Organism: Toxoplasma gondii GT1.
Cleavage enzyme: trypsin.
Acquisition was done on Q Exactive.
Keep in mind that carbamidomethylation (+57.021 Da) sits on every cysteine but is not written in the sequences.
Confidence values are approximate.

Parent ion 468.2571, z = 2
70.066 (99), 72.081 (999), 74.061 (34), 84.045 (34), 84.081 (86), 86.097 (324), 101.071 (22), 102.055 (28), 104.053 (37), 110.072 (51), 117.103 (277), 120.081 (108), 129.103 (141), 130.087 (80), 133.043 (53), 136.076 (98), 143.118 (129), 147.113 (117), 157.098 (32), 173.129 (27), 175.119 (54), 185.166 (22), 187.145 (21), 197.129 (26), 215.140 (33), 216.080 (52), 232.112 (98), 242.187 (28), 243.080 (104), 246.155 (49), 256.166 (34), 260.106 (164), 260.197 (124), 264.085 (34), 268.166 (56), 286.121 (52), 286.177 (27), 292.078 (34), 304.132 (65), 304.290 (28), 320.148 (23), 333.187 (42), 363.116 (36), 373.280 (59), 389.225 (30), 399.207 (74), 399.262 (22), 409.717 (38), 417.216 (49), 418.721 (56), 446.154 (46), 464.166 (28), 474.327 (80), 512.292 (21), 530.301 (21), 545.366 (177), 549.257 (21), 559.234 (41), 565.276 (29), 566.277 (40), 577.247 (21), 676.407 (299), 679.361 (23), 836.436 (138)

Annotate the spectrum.
- 147.113: y1
- 260.197: y2
- 373.280: y3
- 474.327: y4
- 545.366: y5
- 676.407: y6
- 836.436: y7
- 418.721: y7++
- 260.106: b2
- 129.103: y1-H2O
- 130.087: y1-NH3
- 242.187: y2-H2O
- 409.717: y7-H2O++
- 232.112: a2
- 187.145: internal-TL-CO
- 197.129: internal-TL-H2O
- 215.140: internal-TL
- 264.085: internal-CM-CO
- 268.166: internal-ATL-H2O
- 286.121: internal-MAT-H2O
- 286.177: internal-ATL
- 292.078: internal-CM
- 304.132: internal-MAT
- 363.116: internal-CMA
- 399.262: internal-ATLL
- 417.216: internal-MATL
- 464.166: internal-CMAT
- 72.081: Imm-V
- 74.061: Imm-T
- 84.081: Imm-K-NH3
- 86.097: Imm-L/I
- 104.053: Imm-M
- 133.043: Imm-C(cam)

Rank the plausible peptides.
VCMATLLK
Estimated confidence: confident

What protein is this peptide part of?
Eukaryotic translation initiation factor 3 subunit K (TGGT1_262040, S7UXN8), residues 262 to 269.